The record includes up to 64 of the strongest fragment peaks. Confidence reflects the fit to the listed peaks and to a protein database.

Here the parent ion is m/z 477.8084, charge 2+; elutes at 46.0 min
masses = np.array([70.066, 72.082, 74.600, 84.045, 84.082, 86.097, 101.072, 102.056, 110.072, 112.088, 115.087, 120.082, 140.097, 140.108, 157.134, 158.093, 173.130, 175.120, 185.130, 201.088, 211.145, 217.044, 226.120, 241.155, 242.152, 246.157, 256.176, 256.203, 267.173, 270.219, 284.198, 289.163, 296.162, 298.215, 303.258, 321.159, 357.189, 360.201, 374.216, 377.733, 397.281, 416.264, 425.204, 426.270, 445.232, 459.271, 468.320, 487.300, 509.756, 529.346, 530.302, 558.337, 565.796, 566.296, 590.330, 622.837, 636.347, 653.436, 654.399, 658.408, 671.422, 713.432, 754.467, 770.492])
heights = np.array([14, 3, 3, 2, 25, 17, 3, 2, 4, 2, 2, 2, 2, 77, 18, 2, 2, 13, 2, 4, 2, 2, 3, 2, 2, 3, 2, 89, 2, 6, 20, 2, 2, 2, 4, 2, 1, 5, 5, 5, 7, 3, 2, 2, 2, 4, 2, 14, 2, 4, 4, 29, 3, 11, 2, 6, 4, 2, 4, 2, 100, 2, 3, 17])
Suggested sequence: K(+56.03)VLALQAR, probability 0.85; else (+56.03)-KVLALQAR, probability 0.05
Elemental formula: C43H79N13O11 | Calculated mass: 953.6022 Da | Source protein: SRSF protein kinase 1 (SRPK1, Q96SB4) | Location: 4-11 | Organism: Homo sapiens | Precursor neutral mass: 953.602 Da | Order not fixed by the main ion series: none
Ions assigned for the leading candidate: 671.422 is y6 | 256.203 is a2 | 558.337 is y5 | 284.198 is b2 | 157.134 is a1 | 770.492 is y7 | 86.097 is imm L/I | 487.300 is y4 | 175.120 is y1 | 397.281 is b3 | 374.216 is y3 | 654.399 is y6-NH3 | 72.082 is imm V | 101.072 is imm Q | 246.157 is y2 | 242.152 is int LQ | 158.093 is y1-NH3 | 298.215 is int LAL | 267.173 is b2-NH3 | 185.130 is int LA | 426.270 is int LALQ | 112.088 is imm R-NH3 | 84.045 is imm Q-NH3 | 468.320 is b4 | 357.189 is y3-NH3

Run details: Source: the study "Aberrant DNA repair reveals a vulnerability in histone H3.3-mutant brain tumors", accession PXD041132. Species of origin: Homo sapiens. Sample details: strain: U2OS; material: cells (histone gel bands from total extract). Digestion enzyme: trypsin. The instrument was Q Exactive HF, and the fragmentation method was HCD.